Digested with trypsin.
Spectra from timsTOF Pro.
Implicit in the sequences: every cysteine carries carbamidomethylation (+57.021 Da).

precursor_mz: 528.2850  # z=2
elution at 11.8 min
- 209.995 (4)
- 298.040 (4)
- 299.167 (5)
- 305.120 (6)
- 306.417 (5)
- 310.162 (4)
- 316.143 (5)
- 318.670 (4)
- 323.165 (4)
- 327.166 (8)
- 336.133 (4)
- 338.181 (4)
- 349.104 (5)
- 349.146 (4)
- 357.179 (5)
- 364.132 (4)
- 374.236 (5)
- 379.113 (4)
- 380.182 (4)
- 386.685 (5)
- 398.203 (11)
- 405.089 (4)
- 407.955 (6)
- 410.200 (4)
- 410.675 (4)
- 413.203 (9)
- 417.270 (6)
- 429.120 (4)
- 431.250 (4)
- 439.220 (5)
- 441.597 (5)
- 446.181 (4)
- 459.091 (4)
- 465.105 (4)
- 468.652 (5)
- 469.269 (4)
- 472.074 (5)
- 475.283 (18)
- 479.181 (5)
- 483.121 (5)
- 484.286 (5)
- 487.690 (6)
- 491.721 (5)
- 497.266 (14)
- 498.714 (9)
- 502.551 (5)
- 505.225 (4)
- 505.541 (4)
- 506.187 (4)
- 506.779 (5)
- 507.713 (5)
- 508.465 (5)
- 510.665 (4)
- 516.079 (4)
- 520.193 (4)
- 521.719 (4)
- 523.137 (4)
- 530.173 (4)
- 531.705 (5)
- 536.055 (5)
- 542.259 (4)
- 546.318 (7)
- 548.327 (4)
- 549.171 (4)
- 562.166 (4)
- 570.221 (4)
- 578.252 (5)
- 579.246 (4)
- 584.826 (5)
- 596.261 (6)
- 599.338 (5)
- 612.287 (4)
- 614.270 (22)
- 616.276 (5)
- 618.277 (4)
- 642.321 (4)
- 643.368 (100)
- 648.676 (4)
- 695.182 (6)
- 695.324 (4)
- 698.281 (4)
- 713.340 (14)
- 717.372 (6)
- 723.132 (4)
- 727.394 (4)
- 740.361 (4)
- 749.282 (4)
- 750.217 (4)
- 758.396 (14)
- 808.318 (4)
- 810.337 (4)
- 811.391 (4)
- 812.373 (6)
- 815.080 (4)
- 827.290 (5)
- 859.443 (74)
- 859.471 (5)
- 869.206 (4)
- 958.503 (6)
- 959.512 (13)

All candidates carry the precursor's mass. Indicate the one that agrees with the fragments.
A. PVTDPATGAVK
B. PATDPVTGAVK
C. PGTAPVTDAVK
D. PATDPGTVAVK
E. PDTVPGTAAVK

Choose A, PVTDPATGAVK.

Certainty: 99%
Identified fragments: 374.24 = y(4); 475.28 = y(5); 546.32 = y(6); 643.37 = y(7); 758.40 = y(8); 859.44 = y(9); 958.50 = y(10); 413.20 = b(4); 497.27 = int(PATGAV)